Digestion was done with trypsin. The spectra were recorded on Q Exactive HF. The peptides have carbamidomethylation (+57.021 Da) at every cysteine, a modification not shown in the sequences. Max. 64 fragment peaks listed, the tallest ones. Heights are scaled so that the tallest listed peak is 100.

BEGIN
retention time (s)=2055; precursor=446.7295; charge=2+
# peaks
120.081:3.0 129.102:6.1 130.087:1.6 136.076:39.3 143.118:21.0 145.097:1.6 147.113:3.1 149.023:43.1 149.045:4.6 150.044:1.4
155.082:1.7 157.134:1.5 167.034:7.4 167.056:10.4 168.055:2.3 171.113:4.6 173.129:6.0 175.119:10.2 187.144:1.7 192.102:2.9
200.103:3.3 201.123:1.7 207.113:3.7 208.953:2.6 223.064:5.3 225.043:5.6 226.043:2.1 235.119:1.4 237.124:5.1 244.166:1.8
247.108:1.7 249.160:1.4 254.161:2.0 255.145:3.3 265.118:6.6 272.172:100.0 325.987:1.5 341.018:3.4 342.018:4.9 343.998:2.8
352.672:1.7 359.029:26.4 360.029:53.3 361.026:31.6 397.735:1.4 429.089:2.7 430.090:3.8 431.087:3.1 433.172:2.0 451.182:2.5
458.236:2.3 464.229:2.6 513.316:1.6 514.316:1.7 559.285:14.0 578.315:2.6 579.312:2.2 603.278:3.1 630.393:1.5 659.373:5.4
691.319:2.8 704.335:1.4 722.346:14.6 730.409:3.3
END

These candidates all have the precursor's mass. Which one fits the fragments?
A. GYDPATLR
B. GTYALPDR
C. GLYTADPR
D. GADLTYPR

GLYTADPR, option C. Matched b and y ions per candidate: 2 for A, 1 for B, 6 for C and 2 for D.

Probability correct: 99%
Peak identities: 175.119 = y1 | 272.172 = y2 | 458.236 = y4 | 559.285 = y5 | 722.346 = y6 | 171.113 = b2 | 254.161 = y2-H2O | 255.145 = y2-NH3 | 704.335 = y6-H2O | 352.672 = y6-H2O^2+ | 603.278 = b6-H2O | 143.118 = a2 | 237.124 = internal-YT-CO | 247.108 = internal-YT-H2O | 265.118 = internal-YT | 451.182 = internal-YTAD | 136.076 = immonium Y